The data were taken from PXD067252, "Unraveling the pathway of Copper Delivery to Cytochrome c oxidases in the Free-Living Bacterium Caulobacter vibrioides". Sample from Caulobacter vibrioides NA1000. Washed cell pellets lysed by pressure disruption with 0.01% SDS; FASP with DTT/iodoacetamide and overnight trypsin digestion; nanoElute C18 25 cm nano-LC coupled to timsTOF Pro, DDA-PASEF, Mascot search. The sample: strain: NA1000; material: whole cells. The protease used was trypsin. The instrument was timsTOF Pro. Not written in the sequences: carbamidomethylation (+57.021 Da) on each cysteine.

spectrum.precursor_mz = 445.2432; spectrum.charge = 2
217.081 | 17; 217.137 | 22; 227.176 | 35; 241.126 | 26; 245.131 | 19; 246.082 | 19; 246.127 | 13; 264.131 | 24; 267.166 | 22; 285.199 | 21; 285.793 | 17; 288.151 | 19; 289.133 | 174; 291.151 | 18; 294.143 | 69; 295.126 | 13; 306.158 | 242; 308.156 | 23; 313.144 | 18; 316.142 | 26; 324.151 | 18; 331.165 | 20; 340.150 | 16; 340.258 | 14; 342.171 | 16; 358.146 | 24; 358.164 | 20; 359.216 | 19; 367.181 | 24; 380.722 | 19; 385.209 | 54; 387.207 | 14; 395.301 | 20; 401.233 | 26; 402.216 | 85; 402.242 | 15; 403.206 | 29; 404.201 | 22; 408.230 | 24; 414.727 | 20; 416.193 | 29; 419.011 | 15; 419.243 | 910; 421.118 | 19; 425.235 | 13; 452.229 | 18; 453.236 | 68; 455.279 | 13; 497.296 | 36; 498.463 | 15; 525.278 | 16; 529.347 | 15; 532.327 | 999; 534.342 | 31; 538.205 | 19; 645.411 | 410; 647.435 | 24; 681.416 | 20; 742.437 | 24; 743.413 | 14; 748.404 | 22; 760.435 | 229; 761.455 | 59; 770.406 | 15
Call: EDLLLMR - secure, 99%
Modified residues: none; Molecular formula: C38H68N10O12S; Monoisotopic mass: 888.4739 Da; Precursor mass error: -2.3 ppm; Explained intensity: 76%; Protein: Arginine biosynthesis bifunctional protein ArgJ (argJ, Q9A3Y4); Residues: 27-33; Taxon: Caulobacter vibrioides; Precursor neutral mass: 888.472 Da; Residues whose order the peaks leave open: M6-R7
Fragment annotation:
y2 306.158
y3 419.243
y4 532.327
y5 645.411
y6 760.435
y6²⁺ 380.722
b3 358.164
y2-NH3 289.133
y3-H2O 401.233
y3-NH3 402.216
y6-NH3 743.413
b3-H2O 340.150
b4-H2O 453.236
a2 217.081
internal LM-CO 217.137
internal LL 227.176
internal LM 245.131
internal LLL 340.258